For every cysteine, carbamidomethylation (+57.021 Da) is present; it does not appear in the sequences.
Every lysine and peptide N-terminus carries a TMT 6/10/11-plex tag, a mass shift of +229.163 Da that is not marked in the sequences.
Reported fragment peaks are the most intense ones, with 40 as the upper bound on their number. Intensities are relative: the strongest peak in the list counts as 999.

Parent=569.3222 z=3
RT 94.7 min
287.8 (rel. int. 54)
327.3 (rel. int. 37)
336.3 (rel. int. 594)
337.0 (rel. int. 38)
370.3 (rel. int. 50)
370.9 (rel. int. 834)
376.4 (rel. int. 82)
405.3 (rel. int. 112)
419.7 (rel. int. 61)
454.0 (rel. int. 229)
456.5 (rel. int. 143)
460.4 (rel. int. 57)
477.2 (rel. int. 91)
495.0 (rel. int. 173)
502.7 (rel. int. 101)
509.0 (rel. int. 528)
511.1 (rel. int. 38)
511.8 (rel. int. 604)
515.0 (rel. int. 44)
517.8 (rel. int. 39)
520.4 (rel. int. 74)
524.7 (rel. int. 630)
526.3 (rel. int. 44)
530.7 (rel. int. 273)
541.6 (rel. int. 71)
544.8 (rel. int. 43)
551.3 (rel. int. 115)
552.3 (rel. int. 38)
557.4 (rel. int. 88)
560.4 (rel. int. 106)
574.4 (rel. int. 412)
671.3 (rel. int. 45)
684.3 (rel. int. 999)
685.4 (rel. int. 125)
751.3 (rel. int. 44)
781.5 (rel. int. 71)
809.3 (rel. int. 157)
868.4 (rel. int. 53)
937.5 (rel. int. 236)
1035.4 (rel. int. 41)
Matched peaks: {"376.4": "y1 +K", "477.2": "y2 +T", "574.4": "y3 +P", "287.8": "y3++", "671.3": "y4 +P", "336.3": "y4++", "419.7": "y5++ +S[+79.9663]", "511.8": "y7++ +PS", "456.5": "b2 +LL", "684.3": "b4 +LD", "781.5": "b5 +P", "868.4": "b6 +S", "1035.4": "b7 +S[+79.9663]", "460.4": "y2-NH3", "557.4": "y3-NH3", "370.9": "y5-H3PO4++", "520.4": "y8-H3PO4++", "560.4": "y8-H2O++", "551.3": "b3-H2O", "937.5": "b7-H3PO4", "517.8": "b8-H3PO4++", "541.6": "a3", "552.3": "b3-H2O isotope", "685.4": "b4 isotope"}
Likeliest peptide: LLLDPSS[+79.9663]PPTK
P(correct): 98%
Could also be: none close
Error: -1.2 ppm
Matched intensity: 66%
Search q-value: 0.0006
Protein: Ragulator complex protein LAMTOR1 (LAMTOR1, Q6IAA8)
Observed mass: 1704.945 Da

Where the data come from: Species of origin: Homo sapiens. Sample conditions: strain: HEK293T; material: cells; extract: phosphopeptide enrichment (Fe-NTA); fraction: 1. Protease used: trypsin. The fragmentation method was CID, and the measurements were made on Orbitrap Fusion Lumos. Low-resolution MS/MS; allow 0.5 m/z on fragment masses.